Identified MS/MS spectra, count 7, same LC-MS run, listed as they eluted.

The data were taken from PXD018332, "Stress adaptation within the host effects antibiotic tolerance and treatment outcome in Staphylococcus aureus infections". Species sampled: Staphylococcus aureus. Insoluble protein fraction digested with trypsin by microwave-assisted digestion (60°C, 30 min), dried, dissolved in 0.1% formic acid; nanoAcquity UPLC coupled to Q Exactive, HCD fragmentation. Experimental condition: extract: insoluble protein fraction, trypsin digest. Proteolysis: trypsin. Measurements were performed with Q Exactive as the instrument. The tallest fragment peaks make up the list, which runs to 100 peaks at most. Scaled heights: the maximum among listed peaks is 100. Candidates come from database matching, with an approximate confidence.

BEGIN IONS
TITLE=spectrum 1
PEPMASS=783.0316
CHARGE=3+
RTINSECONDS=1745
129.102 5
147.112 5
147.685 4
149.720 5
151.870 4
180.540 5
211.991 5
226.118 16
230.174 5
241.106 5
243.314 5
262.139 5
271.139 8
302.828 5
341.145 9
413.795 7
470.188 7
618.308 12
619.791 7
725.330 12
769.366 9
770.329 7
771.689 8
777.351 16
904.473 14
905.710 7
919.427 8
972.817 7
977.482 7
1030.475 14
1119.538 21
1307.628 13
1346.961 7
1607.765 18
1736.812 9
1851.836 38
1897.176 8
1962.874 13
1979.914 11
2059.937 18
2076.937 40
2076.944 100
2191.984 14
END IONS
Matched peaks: 147.112 y1, 262.139 y2, 618.308 y5, 904.473 y8, 1307.628 y12, 1607.765 y15, 1736.812 y16, 1851.836 y17, 2076.944 y19, 271.139 b3, 1962.874 y18-NH3, 2059.937 y19-NH3, 129.102 a2, 777.351 parent-NH3^3, 226.118 int PQ, 341.145 int PQD, 470.188 int PQDE
Proposed peptides:
1. VGNPQDEATQMGSQTGKDQLDK (prob. 0.90)
Cleavages seen: 9 of 21 | Stretches of unproven order: V1-N3, P4-Q5, A8-Q10, M11-Q14, T15-K17, D18-L20

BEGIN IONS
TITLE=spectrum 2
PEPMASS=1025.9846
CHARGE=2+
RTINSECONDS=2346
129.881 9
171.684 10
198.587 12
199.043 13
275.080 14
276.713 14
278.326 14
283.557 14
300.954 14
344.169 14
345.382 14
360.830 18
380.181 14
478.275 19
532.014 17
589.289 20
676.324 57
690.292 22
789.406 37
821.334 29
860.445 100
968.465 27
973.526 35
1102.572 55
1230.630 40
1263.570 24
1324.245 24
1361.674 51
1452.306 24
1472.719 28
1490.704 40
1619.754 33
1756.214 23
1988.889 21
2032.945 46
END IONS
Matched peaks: 589.289 y5, 676.324 y6, 789.406 y7, 860.445 y8, 973.526 y9, 1102.572 y10, 1230.630 y11, 1361.674 y12, 1490.704 y13, 1619.754 y14, 968.465 y17^2, 690.292 b6, 821.334 b7, 1472.719 y13-H2O
Proposed peptides:
1. DTSKEEMQEIALSNDNVK (prob. 0.99)
Cleavages seen: 11 of 17 | Protein match: Leucine--tRNA ligase (leuS, P67512) | Protein positions: 763-780 | Protein's organism: Staphylococcus aureus | Stretches of unproven order: T2-K4, N14-K18

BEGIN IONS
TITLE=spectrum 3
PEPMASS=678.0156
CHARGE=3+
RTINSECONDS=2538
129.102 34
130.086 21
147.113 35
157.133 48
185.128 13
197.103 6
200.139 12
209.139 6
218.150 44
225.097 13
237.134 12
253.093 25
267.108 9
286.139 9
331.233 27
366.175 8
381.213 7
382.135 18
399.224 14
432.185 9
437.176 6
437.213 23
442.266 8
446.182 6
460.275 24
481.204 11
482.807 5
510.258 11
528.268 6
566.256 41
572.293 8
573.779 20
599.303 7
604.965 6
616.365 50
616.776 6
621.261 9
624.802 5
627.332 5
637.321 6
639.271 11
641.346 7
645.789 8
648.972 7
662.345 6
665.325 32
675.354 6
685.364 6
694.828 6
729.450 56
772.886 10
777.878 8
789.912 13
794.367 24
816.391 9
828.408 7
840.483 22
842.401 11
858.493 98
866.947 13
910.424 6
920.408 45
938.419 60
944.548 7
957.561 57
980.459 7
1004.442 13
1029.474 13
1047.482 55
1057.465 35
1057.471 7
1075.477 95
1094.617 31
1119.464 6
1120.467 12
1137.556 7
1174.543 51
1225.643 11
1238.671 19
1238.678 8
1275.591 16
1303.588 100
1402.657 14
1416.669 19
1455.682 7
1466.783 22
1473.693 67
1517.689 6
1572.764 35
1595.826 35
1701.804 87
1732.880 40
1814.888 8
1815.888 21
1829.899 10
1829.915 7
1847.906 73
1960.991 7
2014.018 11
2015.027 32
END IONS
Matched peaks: 147.113 y1, 218.150 y2, 331.233 y3, 460.275 y4, 616.365 y6, 729.450 y7, 858.493 y8, 957.561 y9, 1094.617 y10, 1238.671 y12, 1466.783 y14, 1595.826 y15, 1732.880 y16, 866.947 y16^2, 1847.906 y17, 1960.991 y18, 185.128 b2, 437.213 b4, 566.256 b5, 665.325 b6, 794.367 b7, 938.419 b9, 1075.477 b10, 1174.543 b11, 1303.588 b12, 1416.669 b13, 1473.693 b14, 1572.764 b15, 1701.804 b16, 1814.888 b17, 129.102 y1-H2O, 130.086 y1-NH3, 200.139 y2-H2O, 442.266 y4-H2O, 840.483 y8-H2O, 675.354 y13-H2O^2, 1829.899 y17-H2O, 920.408 b9-H2O, 1057.471 b10-H2O, 1455.682 b14-H2O, 777.878 b15-H2O^2, 842.401 b16-H2O^2, 157.133 a2, 910.424 a9, 1047.482 a10, 1275.591 a12, 197.103 int SH-CO, 209.139 int HV-CO, 225.097 int SH, 237.134 int HV, 253.093 int DH, 267.108 int HE, 286.139 int VEG, 366.175 int IDH, 382.135 int DHE, 399.224 int VEIG, 481.204 int DHEV
Proposed peptides:
1. AIDHEVEGSHVEIGVELAK (prob. 0.99)
Cleavages seen: 17 of 18 | Protein match: Ribonuclease Y (rny, P67277) | Protein positions: 372-390 | Protein's organism: Staphylococcus aureus | Stretches of unproven order: G8-S9

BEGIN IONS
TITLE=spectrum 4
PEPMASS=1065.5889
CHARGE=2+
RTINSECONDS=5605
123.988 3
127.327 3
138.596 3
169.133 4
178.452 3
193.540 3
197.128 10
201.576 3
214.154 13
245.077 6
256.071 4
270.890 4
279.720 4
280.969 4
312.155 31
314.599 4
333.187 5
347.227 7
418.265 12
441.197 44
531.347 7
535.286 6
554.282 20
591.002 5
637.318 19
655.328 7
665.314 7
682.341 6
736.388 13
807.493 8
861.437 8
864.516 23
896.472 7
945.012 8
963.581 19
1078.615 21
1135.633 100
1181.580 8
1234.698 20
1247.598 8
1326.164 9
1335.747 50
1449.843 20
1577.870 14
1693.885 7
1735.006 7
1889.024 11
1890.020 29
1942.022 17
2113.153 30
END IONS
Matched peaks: 347.227 y3, 418.265 y4, 531.347 y5, 807.493 y7, 864.516 y8, 963.581 y9, 1078.615 y10, 1135.633 y11, 1234.698 y12, 1335.747 y13, 1577.870 y15, 1889.024 y18, 945.012 y18^2, 682.341 b6, 896.472 b8, 535.286 b5-H2O, 665.314 b6-NH3, 214.154 a2, 169.133 int PV-CO, 197.128 int PV, 245.077 int DE, 312.155 int PVD, 441.197 int PVDE, 554.282 int PVDEL, 655.328 int PVDELT
Proposed peptides:
1. QLPVDELTVGDVGYIIASIK (prob. 0.99)
Cleavages seen: 13 of 19 | Protein match: Elongation factor 4 (lepA, P65271) | Protein positions: 253-272 | Protein's organism: Staphylococcus aureus | Stretches of unproven order: Q1-L2, P3-D5, Y14-I15, S18-K20

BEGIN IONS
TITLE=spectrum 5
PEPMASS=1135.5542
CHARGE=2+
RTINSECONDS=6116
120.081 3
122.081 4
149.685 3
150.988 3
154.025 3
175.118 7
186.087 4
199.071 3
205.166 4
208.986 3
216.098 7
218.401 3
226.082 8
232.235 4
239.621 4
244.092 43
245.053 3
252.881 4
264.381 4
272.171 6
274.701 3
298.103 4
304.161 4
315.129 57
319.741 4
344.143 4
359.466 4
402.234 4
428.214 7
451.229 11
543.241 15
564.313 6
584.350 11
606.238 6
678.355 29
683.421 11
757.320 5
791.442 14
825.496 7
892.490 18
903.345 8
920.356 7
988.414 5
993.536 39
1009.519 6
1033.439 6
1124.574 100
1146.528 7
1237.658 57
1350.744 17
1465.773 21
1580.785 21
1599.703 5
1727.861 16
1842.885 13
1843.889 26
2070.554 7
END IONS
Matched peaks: 175.118 y1, 304.161 y2, 451.229 y3, 564.313 y4, 678.355 y5, 791.442 y6, 892.490 y7, 993.536 y8, 1124.574 y9, 1237.658 y10, 1350.744 y11, 1465.773 y12, 1580.785 y13, 1727.861 y14, 1842.885 y15, 244.092 b2, 315.129 b3, 428.214 b4, 543.241 b5, 920.356 b8, 1033.439 b9, 1146.528 b10, 226.082 b2-H2O, 298.103 b3-NH3, 216.098 a2, 344.143 int DDL, 120.081 imm. F, 1843.889 y15 isotope
Proposed peptides:
1. NEALDFDDLIMTTINLFER (prob. 0.99)
Cleavages seen: 17 of 18 | Protein match: ATP-dependent DNA helicase PcrA (pcrA, P64318) | Protein positions: 183-201 | Protein's organism: Staphylococcus aureus | Stretches of unproven order: N1-E2

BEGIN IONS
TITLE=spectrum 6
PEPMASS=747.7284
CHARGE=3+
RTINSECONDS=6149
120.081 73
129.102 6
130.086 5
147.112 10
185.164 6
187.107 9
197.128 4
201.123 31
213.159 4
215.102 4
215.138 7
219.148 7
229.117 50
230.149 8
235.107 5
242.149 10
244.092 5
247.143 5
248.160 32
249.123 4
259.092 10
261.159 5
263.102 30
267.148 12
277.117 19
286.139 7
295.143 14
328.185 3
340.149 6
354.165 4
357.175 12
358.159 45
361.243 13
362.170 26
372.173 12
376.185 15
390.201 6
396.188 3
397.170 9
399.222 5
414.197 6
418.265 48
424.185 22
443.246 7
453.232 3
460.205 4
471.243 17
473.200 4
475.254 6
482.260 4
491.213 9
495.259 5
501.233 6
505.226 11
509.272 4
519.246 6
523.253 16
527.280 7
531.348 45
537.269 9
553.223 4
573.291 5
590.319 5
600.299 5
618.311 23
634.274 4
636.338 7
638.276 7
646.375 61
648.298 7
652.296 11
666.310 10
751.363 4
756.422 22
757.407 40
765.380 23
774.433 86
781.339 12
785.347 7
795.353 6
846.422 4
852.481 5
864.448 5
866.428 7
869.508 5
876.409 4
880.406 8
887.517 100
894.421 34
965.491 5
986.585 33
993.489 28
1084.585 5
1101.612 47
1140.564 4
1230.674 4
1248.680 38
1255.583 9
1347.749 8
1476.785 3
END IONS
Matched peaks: 147.112 y1, 248.160 y2, 361.243 y3, 418.265 y4, 531.348 y5, 646.375 y6, 774.433 y7, 887.517 y8, 986.585 y9, 1101.612 y10, 1248.680 y11, 1347.749 y12, 1476.785 y13, 229.117 b2, 358.159 b3, 471.243 b4, 618.311 b5, 765.380 b6, 894.421 b7, 993.489 b8, 1140.564 b9, 1255.583 b10, 129.102 y1-H2O, 130.086 y1-NH3, 230.149 y2-H2O, 756.422 y7-H2O, 757.407 y7-NH3, 869.508 y8-H2O, 1084.585 y10-NH3, 1230.674 y11-H2O, 340.149 b3-H2O, 453.232 b4-H2O, 600.299 b5-H2O, 876.409 b7-H2O, 201.123 a2, 443.246 a4, 590.319 a5, 866.428 a7, 965.491 a8, 185.164 int VL-CO, 187.107 int DV-CO, 197.128 int LT-H2O, 213.159 int VL, 215.102 int DV, 215.138 int LT, 219.148 int VF-CO, 235.107 int FD-CO, 242.149 int LQ, 244.092 int QD, 247.143 int VF, 249.123 int FE-CO, 259.092 int EE, 261.159 int IF, 263.102 int FD, 267.148 int FF-CO, 277.117 int FE, 286.139 int DLG, 295.143 int FF, 328.185 int DVL, 354.165 int EEI-H2O, 357.175 int LQD, 362.170 int VFD, 372.173 int EEI, 376.185 int FEV, 390.201 int EIF, 399.222 int DLGL, 414.197 int QDLG, 424.185 int FFE, 475.254 int FDVL, 491.213 int EVFD, 519.246 int EEIF, 523.253 int FFEV, 537.269 int EIFF, 120.081 imm. F
Proposed peptides:
1. VEEIFFEVFDVLQDLGLTK (prob. 0.99)
Cleavages seen: 17 of 18 | Protein match: Cell division protein FtsA (ftsA, P63764) | Protein positions: 297-315 | Protein's organism: Staphylococcus aureus | Stretches of unproven order: V1-E2

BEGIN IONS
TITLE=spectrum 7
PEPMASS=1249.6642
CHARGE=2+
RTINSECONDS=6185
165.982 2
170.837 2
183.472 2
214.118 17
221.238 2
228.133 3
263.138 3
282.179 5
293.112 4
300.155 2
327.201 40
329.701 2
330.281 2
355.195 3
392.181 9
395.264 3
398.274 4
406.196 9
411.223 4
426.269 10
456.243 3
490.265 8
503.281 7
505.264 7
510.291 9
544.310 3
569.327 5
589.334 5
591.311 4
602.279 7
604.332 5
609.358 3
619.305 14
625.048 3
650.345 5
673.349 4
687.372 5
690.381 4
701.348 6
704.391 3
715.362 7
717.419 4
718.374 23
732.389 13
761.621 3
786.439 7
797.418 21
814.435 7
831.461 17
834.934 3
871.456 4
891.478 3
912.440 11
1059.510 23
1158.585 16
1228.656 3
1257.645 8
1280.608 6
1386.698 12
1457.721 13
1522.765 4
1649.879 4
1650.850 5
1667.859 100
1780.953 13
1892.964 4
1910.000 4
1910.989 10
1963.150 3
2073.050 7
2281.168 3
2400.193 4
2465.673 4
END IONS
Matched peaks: 503.281 y4, 650.345 y5, 797.418 y6, 912.440 y7, 1059.510 y8, 1158.585 y9, 1257.645 y10, 1386.698 y11, 1457.721 y12, 1667.859 y14, 1780.953 y15, 1910.000 y16, 2073.050 y17, 214.118 b2, 327.201 b3, 426.269 b4, 589.334 b5, 718.374 b6, 831.461 b7, 1650.850 y14-NH3, 1892.964 y16-NH3, 701.348 b6-NH3, 814.435 b7-NH3, 398.274 a4, 690.381 a6, 228.133 int NI, 263.138 int VY, 282.179 int PLA, 293.112 int YE, 300.155 int AEV, 392.181 int VYE, 395.264 int LPLA, 406.196 int YEL, 411.223 int PLAE, 490.265 int NIVY, 505.264 int IVYE, 510.291 int PLAEV, 609.358 int PLAEVV
Proposed peptides:
1. VNIVYELPLAEVVFDFFDQLK (prob. 0.99)
Cleavages seen: 15 of 20 | Protein match: Elongation factor 4 (lepA, P65271) | Protein positions: 449-469 | Protein's organism: Staphylococcus aureus | Stretches of unproven order: V1-N2, P8-L9, D18-K21